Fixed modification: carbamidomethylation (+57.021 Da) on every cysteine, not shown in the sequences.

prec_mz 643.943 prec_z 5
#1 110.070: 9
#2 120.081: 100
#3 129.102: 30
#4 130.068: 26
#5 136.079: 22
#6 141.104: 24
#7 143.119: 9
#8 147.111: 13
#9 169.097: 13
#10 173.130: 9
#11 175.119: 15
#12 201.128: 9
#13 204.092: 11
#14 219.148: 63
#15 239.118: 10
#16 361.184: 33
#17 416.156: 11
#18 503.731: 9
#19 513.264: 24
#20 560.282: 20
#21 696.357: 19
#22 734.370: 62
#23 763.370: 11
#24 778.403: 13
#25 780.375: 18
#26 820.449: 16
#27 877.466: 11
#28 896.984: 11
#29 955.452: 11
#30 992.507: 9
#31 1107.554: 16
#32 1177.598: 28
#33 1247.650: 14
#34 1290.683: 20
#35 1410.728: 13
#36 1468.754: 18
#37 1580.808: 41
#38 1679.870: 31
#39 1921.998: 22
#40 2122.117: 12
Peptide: FVPATKDPTHTVEIVIGYKIYRPNDGER
Confidence: 90%
Mods: none
Elemental formula: C146H227N39O43
Backbone bonds with an ion: 12 of 27
Observed mass: 3214.679 Da
Fragment matches:
#1 110.070: 9 <imm H>
#2 120.081: 100 <imm F>
#3 129.102: 30 <?>
#4 130.068: 26 <?>
#5 136.079: 22 <imm Y>
#6 141.104: 24 <?>
#7 143.119: 9 <?>
#8 147.111: 13 <?>
#9 169.097: 13 <internal PA>
#10 173.130: 9 <?>
#11 175.119: 15 <y1>
#12 201.128: 9 <?>
#13 204.092: 11 <?>
#14 219.148: 63 <a2>
#15 239.118: 10 <?>
#16 361.184: 33 <y3>
#17 416.156: 11 <?>
#18 503.731: 9 <y8^2+>
#19 513.264: 24 <internal PATKD>
#20 560.282: 20 <y9^2+>
#21 696.357: 19 <?>
#22 734.370: 62 <y12^2+>
#23 763.370: 11 <?>
#24 778.403: 13 <?>
#25 780.375: 18 <?>
#26 820.449: 16 <?>
#27 877.466: 11 <?>
#28 896.984: 11 <y15^2+>
#29 955.452: 11 <?>
#30 992.507: 9 <?>
#31 1107.554: 16 <?>
#32 1177.598: 28 <b11-18>
#33 1247.650: 14 <y10>
#34 1290.683: 20 <?>
#35 1410.728: 13 <y11>
#36 1468.754: 18 <?>
#37 1580.808: 41 <y13>
#38 1679.870: 31 <y14>
#39 1921.998: 22 <y16>
#40 2122.117: 12 <y18>

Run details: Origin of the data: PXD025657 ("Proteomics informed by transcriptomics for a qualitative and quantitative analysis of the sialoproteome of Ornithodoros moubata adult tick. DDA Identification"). Species: Ornithodoros moubata. Sample details: material: saliva; time: adult. The proteins had been digested by trypsin. Analysis was carried out on TripleTOF 6600.